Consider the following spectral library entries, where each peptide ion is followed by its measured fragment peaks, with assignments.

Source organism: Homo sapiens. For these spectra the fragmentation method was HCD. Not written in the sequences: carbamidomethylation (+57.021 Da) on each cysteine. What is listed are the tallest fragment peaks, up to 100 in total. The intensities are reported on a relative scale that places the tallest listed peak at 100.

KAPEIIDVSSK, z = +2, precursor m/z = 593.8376
120.081	9	?
129.102	100	y1-H2O
130.086	10	y1-NH3
141.102	4	?
143.118	5	?
147.113	26	y1
155.118	6	?
171.113	4	?
175.119	11	?
177.102	5	?
182.129	6	b2-H2O
183.113	5	b2-NH3
185.092	18	?
195.113	3	?
199.108	20	?
200.139	12	b2
205.098	8	?
212.104	4	?
215.139	6	?
216.135	4	y2-H2O
221.622	3	?
223.156	6	?
225.098	4	?
226.119	3	?
227.103	36	?
231.413	3	?
234.145	20	y2
240.134	5	?
242.151	3	?
243.134	5	?
246.181	3	?
253.093	8	?
256.130	5	?
258.144	20	?
260.196	3	?
268.129	3	?
273.160	5	?
276.155	19	?
279.073	7	?
280.714	3	?
288.203	3	?
290.187	4	?
296.099	14	?
298.140	6	internal APE
300.155	4	?
318.181	13	?
321.176	15	y3
327.201	3	?
327.419	3	?
340.187	27	internal PEI
352.198	5	?
355.196	4	?
380.977	3	?
383.229	4	?
389.240	4	?
411.225	3	internal APEI
416.260	4	?
420.246	22	y4
425.276	4	?
430.758	3	?
444.562	5	?
446.262	7	?
447.223	7	?
450.269	4	?
452.842	3	?
453.271	6	internal PEII
456.248	3	?
466.122	3	?
494.271	33	y9++
534.893	3	?
535.273	21	y5
550.285	3	?
552.314	3	?
568.298	21	internal PEIID
570.815	4	?
575.319	3	?
578.332	3	?
596.339	3	?
605.325	3	?
629.774	3	?
630.345	4	y6-H2O
639.334	7	?
648.355	22	y6
667.366	5	internal PEIIDV
698.341	3	?
753.346	5	?
754.402	3	?
761.440	35	y7
775.363	7	?
776.365	11	?
814.803	3	?
828.456	4	?
831.463	3	?
872.469	3	y8-H2O
889.450	12	?
890.484	25	y8
939.994	4	?
981.808	3	?
987.535	39	y9
1058.570	14	y10
Conf.: 99%